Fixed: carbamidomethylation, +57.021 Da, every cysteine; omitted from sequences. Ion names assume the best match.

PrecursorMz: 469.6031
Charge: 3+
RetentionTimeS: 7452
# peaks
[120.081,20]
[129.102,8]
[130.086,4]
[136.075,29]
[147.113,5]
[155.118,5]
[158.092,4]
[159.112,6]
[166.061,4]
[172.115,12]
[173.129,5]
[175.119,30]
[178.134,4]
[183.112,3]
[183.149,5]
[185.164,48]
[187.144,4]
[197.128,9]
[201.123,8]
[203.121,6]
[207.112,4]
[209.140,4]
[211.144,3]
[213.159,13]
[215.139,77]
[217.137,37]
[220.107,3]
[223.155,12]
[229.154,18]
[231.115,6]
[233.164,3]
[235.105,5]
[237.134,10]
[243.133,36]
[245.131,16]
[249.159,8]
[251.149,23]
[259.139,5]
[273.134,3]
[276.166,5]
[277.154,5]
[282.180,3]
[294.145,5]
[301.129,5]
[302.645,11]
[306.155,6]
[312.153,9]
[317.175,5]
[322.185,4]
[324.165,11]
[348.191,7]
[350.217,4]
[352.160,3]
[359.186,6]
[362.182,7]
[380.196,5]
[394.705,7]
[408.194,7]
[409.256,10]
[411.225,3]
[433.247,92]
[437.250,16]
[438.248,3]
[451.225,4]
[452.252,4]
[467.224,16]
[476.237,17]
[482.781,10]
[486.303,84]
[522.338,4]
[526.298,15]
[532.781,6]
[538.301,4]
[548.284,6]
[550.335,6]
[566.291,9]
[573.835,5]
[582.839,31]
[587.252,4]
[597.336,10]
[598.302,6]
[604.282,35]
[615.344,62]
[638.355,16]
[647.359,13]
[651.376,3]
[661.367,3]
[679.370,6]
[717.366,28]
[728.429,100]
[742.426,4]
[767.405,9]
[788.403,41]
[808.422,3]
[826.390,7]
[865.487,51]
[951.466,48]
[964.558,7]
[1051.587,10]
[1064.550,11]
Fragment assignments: y1 +R = 175.119; y2 +T = 276.166; y4 +PI = 486.303; y5 +Q[Deamidated] = 615.344; y6 +L = 728.429; y7 +H = 865.487; y7++ = 433.247; y8 +V = 964.558; y8++ = 482.781; y9 +S = 1051.587; y9++ = 526.298; y10++ +L = 582.839; y11++ +E = 647.359; b2 +LE = 243.133; b6 = 679.370; y1-NH3 = 158.092; y2-NH3 = 259.139; y5-H2O = 597.336; y10-H2O++ = 573.835; y11-H2O++ = 638.355; b6-H2O = 661.367; b8-H2O++ = 452.252; a2 = 215.139; a6 = 651.376; LS-CO internal = 173.129; LS-H2O internal = 183.112; PI-CO internal = 183.149; LS internal = 201.123; VH-CO internal = 209.140; PI internal = 211.144; HL-CO internal = 223.155; VH internal = 237.134; HL internal = 251.149; SVH-H2O internal = 306.155; SVH internal = 324.165; VHL internal = 350.217; LSVH internal = 437.250
Best hit: LELSVHLQ[Deamidated]PITR (99%)
Modified residues: deamidation on Q8
Chemical formula: C63H107N17O19
Monoisotopic mass: 1405.7929 Da
Protein: U5 small nuclear ribonucleoprotein 200 kDa helicase (SNRNP200, O75643)
Protein positions: 1184-1195
Species: Homo sapiens
Measured neutral mass: 1405.787 Da
Probably mixed in: LVMLYALHYER, 3+, precursor 469.92. Ions: b2 = 213.159; y3 = 467.224; y4 = 604.282; y5 = 717.366; y6 = 788.403; y7 = 951.466; y8 = 1064.550

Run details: Derived from Homo sapiens. The sample: run type: fraction series; strain: HEK293; material: cells; dose: 250 µg peptide; fraction: 06. Protein cleavage by trypsin. Peptides were fragmented with HCD.